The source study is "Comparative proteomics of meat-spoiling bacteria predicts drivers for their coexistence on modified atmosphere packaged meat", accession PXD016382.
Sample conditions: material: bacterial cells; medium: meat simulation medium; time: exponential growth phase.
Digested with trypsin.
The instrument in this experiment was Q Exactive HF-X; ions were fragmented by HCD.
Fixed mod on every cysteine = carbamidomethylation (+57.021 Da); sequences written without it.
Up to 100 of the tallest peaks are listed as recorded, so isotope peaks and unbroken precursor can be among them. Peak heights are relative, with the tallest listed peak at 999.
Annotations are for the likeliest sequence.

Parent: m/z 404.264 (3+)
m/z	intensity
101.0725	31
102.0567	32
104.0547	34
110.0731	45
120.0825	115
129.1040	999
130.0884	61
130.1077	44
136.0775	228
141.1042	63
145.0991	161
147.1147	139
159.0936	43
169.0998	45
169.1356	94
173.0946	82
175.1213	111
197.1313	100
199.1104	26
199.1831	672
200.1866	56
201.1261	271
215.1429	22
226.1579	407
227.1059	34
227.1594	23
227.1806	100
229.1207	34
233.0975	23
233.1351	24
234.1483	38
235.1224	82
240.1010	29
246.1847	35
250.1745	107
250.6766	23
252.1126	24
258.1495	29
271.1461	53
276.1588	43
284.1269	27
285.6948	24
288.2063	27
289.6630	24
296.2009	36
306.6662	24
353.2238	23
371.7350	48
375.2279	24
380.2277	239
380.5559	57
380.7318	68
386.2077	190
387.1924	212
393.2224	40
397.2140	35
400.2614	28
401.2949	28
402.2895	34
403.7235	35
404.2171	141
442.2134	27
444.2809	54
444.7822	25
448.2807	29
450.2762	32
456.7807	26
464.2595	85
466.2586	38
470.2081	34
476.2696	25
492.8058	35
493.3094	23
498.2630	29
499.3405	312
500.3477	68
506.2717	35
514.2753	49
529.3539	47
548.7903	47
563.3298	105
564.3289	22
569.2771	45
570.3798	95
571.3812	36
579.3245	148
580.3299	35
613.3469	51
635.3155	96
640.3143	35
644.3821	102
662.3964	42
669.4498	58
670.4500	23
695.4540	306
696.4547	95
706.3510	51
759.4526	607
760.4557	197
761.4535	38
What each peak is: y(1) +K (147.1147) | y(2) +V (246.1847) | y(3) +M(+15.99) (393.2224) | y(4) +A (464.2595) | y(5) +V (563.3298) | y(6) +V (662.3964) | y(7) +P (759.4526) | y(7)++ (380.2277) | y(8)++ +K (444.2809) | y(9)++ +P (492.8058) | b(2) +II (227.1806) | y(1)-H2O (129.1040) | y(1)-NH3 (130.0884) | y(4)-CH4SO (400.2614) | y(7)-CH4SO (695.4540) | a(2) (199.1831) | internal PVV (296.2009) | internal PVVAM(+15.99) (514.2753) | internal PVVAM(+15.99)V (613.3469) | Imm-M (104.0547) | y(1)-H2O isotope (130.1077) | a(2) isotope (200.1866) | y(7)++ isotope (380.7318) | y(8)++ isotope (444.7822) | y(9)++ isotope (493.3094) | y(5) isotope (564.3289) | y(7)-CH4SO isotope (696.4547) | y(7) isotope (760.4557) | y(7) 2nd isotope (761.4535)
Candidates:
- IIPKPVVAM(+15.99)VK [firm]
Elemental formula: C57H103N13O13S | Calculated mass: 1209.7519 Da | Matched intensity: 47% | Protein: 1,4-dihydroxy-2-naphthoyl-CoA synthase (menB, A0A2R8A3L4) | Location: 104-114 | Taxon: Carnobacterium divergens